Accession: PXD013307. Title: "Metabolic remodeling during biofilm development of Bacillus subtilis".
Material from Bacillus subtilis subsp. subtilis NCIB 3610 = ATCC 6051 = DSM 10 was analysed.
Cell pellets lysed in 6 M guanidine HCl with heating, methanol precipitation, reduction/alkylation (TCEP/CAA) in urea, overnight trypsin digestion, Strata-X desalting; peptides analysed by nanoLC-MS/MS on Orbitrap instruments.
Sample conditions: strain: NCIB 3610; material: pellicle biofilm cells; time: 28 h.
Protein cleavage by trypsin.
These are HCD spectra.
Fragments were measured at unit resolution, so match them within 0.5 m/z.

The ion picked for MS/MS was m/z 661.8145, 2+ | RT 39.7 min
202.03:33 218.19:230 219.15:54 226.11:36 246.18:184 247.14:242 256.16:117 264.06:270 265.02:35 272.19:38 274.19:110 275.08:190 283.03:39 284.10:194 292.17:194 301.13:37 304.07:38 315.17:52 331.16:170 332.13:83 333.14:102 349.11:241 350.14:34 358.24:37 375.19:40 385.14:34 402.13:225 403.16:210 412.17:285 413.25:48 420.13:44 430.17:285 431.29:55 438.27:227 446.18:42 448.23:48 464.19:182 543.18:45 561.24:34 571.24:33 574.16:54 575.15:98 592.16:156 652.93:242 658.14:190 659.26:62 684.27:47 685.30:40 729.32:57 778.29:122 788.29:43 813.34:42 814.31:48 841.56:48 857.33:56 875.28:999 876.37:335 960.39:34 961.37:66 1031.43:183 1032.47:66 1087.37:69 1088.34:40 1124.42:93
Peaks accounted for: 218.19 (y2 +AK), 333.14 (y3 +D), 464.19 (y4 +M), 592.16 (y5 +Q), 778.29 (y6 +W), 875.28 (y7 +P), 438.27 (y7^2+), 1031.43 (y9 +GV), 292.17 (b2 +QY), 349.11 (b3 +G), 448.23 (b4 +V), 315.17 (y3-18), 446.18 (y4-18), 574.16 (y5-18), 575.15 (y5-17), 857.33 (y7-18), 274.19 (b2-18), 275.08 (b2-17), 331.16 (b3-18), 430.17 (b4-18), 1087.37 (b9-18), 264.06 (a2), 420.13 (a4), 652.93 (precursor-18^2+), 350.14 (b3 isotope), 876.37 (y7 isotope), 1032.47 (y9 isotope)
Interpretation: QYGVPWQMDAK (almost certain)
Chemical formula: C60H87N15O17S | Calculated mass: 1321.6125 Da | Mass error: +1.5 ppm | Intensity explained: 62% | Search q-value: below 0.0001 | Organism: Bacillus subtilis | Neutral mass: 1321.614 Da